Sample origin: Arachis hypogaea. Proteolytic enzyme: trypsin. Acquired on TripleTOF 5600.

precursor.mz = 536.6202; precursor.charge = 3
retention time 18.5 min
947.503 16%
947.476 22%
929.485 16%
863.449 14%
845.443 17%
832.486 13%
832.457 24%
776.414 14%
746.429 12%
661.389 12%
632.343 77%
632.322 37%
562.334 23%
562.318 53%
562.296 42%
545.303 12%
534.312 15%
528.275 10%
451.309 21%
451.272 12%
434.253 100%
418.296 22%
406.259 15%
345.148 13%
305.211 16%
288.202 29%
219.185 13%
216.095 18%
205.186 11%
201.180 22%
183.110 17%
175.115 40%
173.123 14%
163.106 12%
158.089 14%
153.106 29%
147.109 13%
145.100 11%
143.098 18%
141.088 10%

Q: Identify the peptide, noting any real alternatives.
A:
* [+304.2054]-EQVDSLSQELR, 99%

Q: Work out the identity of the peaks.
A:
m/z 288.20: y2
m/z 545.30: y4
m/z 632.34: y5
m/z 832.46: y7
m/z 947.48: y8
m/z 434.25: b1
m/z 562.32: b2
m/z 661.39: b3
m/z 776.41: b4
m/z 863.45: b5
m/z 528.28: y4-NH3
m/z 929.49: y8-H2O
m/z 845.44: b5-H2O
m/z 406.26: a1
m/z 534.31: a2